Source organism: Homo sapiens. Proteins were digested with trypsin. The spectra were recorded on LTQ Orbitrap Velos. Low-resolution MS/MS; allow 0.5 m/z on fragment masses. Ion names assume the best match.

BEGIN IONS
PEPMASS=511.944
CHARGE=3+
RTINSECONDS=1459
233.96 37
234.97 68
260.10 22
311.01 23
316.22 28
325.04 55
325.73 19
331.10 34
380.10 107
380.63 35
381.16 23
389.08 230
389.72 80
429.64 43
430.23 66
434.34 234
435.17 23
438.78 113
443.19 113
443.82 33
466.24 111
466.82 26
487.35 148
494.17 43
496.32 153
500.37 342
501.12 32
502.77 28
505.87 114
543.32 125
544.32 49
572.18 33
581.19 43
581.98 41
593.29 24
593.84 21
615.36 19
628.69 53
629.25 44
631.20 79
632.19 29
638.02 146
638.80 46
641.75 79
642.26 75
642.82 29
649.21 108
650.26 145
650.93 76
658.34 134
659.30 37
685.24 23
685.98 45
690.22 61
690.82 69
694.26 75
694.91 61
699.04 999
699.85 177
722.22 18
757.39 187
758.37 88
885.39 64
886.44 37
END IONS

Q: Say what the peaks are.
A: 260.10 is y_2 +IK, 430.23 is y_4 +GL, 543.32 is y_5 +I, 658.34 is y_6 +D, 757.39 is y_7 +V, 885.39 is y_8 +Q, 443.19 is y_8++, 593.29 is y_10++ +YH, 650.26 is y_11++ +N, 699.04 is y_12++ +P, 466.24 is y_12+++, 234.97 is b_2 +HP, 649.21 is b_5 +NYH, 389.08 is b_6++ +Q, 438.78 is b_7++ +V, 496.32 is b_8++ +D, 638.02 is b_11++ +IGL, 494.17 is b_4-H2O, 631.20 is b_5-H2O, 380.10 is b_6-H2O++, 487.35 is b_8-H2O++, 434.34 is y_8-H2O++ or y_11+++, 505.87 is precursor-H2O+++, 544.32 is y_5 isotope, 659.30 is y_6 isotope, 758.37 is y_7 isotope, 886.44 is y_8 isotope

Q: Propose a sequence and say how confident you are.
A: HPNYHQVDIGLIK
Confidence: 0.99

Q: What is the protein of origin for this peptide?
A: Haptoglobin-related protein (HPR, P00739), residues 181 to 193.

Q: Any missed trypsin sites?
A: Zero missed sites.

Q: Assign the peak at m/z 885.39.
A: The peak at m/z 885.39 is assigned to y_8, which represents the last 8 residues (QVDIGLIK), charge 1+.